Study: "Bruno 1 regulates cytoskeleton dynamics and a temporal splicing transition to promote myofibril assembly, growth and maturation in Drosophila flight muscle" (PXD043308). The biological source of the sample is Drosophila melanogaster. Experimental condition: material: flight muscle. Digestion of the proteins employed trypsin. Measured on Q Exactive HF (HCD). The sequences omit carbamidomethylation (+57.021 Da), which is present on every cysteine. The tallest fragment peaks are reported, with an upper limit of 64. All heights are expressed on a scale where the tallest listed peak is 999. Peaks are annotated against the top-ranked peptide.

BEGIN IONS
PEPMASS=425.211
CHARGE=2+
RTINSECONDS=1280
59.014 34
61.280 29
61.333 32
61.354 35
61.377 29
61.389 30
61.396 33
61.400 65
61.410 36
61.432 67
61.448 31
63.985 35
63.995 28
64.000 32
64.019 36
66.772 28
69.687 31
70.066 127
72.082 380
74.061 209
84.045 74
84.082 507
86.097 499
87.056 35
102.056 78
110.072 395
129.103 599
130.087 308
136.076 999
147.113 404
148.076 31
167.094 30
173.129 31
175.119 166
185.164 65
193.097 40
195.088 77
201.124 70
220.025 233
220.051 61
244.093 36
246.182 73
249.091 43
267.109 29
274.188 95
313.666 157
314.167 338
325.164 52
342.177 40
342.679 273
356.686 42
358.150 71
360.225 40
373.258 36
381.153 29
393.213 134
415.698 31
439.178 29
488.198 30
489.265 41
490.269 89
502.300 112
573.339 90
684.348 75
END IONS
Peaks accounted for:
* 72.082 = imm. V
* 84.045 = imm. E-18
* 102.056 = imm. E
* 175.119 = y1
* 249.091 = a2
* 274.188 = y2
* 373.258 = y3
* 393.213 = p-64(2+)
* 502.300 = y4
* 573.339 = y5
Suggested sequence: M(+15.99)EAEVVR
Est. probability: 90%
PTMs: oxidation on M1
Elemental formula: C34H60N10O13S
Monoisotopic mass: 848.4062 Da
Share of listed intensity explained: 15%
Bond coverage: 5 of 6
Source protein: Sphingosine-1-phosphate lyase (Sply, Q9V7Y2)
Observed mass: 848.407 Da
Order not shown by the fragments: M1-E2